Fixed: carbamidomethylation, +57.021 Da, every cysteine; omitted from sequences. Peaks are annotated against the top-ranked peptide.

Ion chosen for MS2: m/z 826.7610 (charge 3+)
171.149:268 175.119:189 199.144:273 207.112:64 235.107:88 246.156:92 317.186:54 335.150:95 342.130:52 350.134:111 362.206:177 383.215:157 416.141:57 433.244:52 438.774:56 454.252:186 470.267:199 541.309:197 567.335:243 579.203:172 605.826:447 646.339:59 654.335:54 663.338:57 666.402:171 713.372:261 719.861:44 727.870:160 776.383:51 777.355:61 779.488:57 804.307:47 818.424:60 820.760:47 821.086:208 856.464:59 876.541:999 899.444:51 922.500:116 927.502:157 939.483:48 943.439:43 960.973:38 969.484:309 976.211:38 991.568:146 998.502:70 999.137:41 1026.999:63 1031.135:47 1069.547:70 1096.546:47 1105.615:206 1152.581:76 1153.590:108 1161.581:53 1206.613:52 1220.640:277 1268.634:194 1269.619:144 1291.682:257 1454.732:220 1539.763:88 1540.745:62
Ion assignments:
* 175.119 = y1
* 470.267 = y7++
* 605.826 = y10++
* 663.338 = y11++
* 1454.732 = y12
* 727.870 = y12++
* 776.383 = y13++
* 969.484 = y17++
* 1026.999 = y18++
* 541.309 = b5
* 856.464 = b8
* 927.502 = b9
* 1153.590 = b11
* 1268.634 = b12
* 1539.763 = b15
* 1152.581 = b21++
* 922.500 = y7-NH3
* 654.335 = y11-H2O++
* 960.973 = y17-NH3++
* 1096.546 = y19-NH3++
* 820.760 = precursor-H2O+++
* 821.086 = precursor-NH3+++
* 342.130 = int. PED
Candidate: AVVRDPAFAPEDAAEPFRIHNR (good)
Modified residues: none
Molecular formula: C110H168N34O32
Mass error: +1.9 ppm
Intensity explained: 36%
Neutral mass: 2477.261 Da
Order taken from the database: A1-R4, P6-F8, A13-E15, P16-N21
Apparently also in the isolation window: VVYADNDPIVLAHAR [z=2] - b2 199.144, y2 246.156, b3 362.206, y3 383.215, b4 433.244, y4 454.252, y5 567.335, y6 666.402, y7 779.488, y8 876.541, y9 991.568, y10 1105.615, y11 1220.640, y12 1291.682

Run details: Source species: Frankia alni ACN14a. Sample conditions: strain: ACN14a. Digestion protease: trypsin. Instrument = Q Exactive.